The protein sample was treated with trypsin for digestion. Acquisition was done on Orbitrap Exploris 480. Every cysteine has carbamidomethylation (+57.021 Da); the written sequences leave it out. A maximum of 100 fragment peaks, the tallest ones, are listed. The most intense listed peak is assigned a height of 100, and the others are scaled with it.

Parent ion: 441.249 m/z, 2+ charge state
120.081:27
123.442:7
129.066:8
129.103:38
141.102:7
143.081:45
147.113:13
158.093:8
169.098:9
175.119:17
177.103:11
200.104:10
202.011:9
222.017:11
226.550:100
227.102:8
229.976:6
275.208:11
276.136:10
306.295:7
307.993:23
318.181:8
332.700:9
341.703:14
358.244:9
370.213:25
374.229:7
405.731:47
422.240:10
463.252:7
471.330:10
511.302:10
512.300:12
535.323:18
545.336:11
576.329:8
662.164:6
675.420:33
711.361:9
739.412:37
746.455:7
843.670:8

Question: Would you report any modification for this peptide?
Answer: Modified: yes (oxidation on M6).

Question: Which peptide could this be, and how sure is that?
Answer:
#1 AAGFLM(+15.99)KK: 99%

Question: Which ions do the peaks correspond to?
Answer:
* 120.081 = immonium F
* 129.103 = y1-H2O
* 143.081 = b2
* 147.113 = y1
* 200.104 = b3
* 275.208 = y2
* 276.136 = internal AGF
* 318.181 = internal GFL
* 341.703 = y5^2
* 358.244 = y3-CH4SO
* 370.213 = y6^2
* 405.731 = y7^2
* 422.240 = y3
* 471.330 = y4-CH4SO
* 535.323 = y4
* 675.420 = y6-CH4SO
* 739.412 = y6
* 746.455 = y7-CH4SO

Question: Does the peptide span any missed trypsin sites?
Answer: Cleavage was missed after K7, for a total of 1.

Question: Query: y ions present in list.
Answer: y1, y2, y3, y4, y5, y6 and y7.